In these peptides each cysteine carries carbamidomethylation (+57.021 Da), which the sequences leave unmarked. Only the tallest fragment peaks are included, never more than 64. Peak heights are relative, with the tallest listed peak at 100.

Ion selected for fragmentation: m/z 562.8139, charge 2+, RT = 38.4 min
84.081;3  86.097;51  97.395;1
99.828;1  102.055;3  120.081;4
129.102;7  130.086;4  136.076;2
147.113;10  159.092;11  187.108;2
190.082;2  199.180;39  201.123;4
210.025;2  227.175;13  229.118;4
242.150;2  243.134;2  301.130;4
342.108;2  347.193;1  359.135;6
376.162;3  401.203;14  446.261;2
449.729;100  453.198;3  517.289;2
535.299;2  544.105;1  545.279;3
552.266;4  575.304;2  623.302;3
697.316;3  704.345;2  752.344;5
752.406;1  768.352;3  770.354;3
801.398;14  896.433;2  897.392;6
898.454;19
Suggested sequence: IIPPEEVAEK [very high, 99%]
Calculated monoisotopic mass: 1123.6125 Da; Matched intensity: 80%; Backbone bonds with an ion: 7 of 9; Observed mass: 1123.613 Da; Order taken from the database: A8-E9
Ion assignments:
- 449.729: y8²⁺
- 86.097: imm. L/I
- 199.180: a2
- 898.454: y8
- 401.203: y7²⁺
- 801.398: y7
- 227.175: b2
- 147.113: y1
- 129.102: y1-H2O
- 229.118: int(EV)
- 130.086: y1-NH3
- 552.266: int(PPEEV)
- 201.123: int(EV-CO)
- 84.081: imm. K-NH3
- 623.302: int(PPEEVA)
- 102.055: imm. E
- 453.198: int(PPEE)
- 704.345: y6
- 446.261: y4
- 575.304: y5
- 347.193: y3

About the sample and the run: The sample analysed here came from Porites lobata. Conditions of this sample: material: coral fragment; extract: host S9 post-mitochondrial protein fraction, tryptic digest. The protease used was trypsin. The measurements used Q Exactive as the mass spectrometer and HCD for fragmentation.